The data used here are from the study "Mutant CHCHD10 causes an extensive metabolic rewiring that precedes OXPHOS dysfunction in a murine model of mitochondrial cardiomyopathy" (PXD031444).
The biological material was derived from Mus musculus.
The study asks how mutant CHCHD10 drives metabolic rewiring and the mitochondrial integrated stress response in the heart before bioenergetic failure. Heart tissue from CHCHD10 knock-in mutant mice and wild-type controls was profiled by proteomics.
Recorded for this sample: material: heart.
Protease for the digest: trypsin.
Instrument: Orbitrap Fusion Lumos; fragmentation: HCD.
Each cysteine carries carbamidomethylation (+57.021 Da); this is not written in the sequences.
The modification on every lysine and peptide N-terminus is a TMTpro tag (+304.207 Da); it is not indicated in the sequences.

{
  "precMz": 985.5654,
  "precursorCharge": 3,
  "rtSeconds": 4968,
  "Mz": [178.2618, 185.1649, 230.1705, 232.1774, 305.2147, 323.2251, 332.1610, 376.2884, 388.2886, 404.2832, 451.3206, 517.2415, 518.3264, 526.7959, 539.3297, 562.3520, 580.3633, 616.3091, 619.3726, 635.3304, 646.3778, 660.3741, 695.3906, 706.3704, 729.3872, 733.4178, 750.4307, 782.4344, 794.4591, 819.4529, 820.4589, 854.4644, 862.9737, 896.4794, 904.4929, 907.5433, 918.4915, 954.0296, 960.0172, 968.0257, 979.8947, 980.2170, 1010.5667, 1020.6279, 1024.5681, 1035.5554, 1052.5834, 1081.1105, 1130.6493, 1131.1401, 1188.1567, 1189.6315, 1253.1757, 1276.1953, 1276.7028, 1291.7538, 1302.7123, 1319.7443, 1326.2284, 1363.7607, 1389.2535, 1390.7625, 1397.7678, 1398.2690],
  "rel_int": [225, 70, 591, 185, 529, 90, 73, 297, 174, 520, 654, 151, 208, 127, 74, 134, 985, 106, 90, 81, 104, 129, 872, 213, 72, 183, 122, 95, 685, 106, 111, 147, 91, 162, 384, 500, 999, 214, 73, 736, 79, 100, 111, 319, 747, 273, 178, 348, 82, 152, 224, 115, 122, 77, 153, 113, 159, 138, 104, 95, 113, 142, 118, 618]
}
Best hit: VNTNYRPGLPFSGQVLLVDEK (fairly high, 90%)
Modified residues: only the fixed ones
Elemental formula: C122[13C]14H218N30[15N]4O38
Precursor mass error: +7.5 ppm
Backbone bonds with an ion: 16 of 20
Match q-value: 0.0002
Source protein: Pregnancy zone protein (Pzp, Q61838)
Species: Mus musculus
Assigned peaks: 918.4915 [b14++] | 580.3633 [y2] | 695.3906 [y3] | 1024.5681 [b16++] | 968.0257 [b15++] | 794.4591 [y4] | 451.3206 [y1] | 305.2147 [tag ion] | 404.2832 [b1] | 907.5433 [y5] | 1081.1105 [b17++] | 1020.6279 [y6] | 376.2884 [a1] | 1035.5554 [b6-NH3] | 1188.1567 [b19++] | 518.3264 [b2] | 733.4178 [b4] | 1052.5834 [b6] | 896.4794 [b5] | 1302.7123 [b9-NH3] | 1276.7028 [y20++ isotope] | 517.2415 [PFSGQ internal] | 854.4644 [b13++] | 1319.7443 [b9] | 562.3520 [y2-H2O] | 660.3741 [b9++] | 526.7959 [b6++] | 1189.6315 [b8-NH3] | 1291.7538 [a9] | 616.3091 [PFSGQV internal] | 782.4344 [b11++] | 619.3726 [b3] | 1130.6493 [b18++] | 1276.1953 [y20++] | 332.1610 [PFS internal]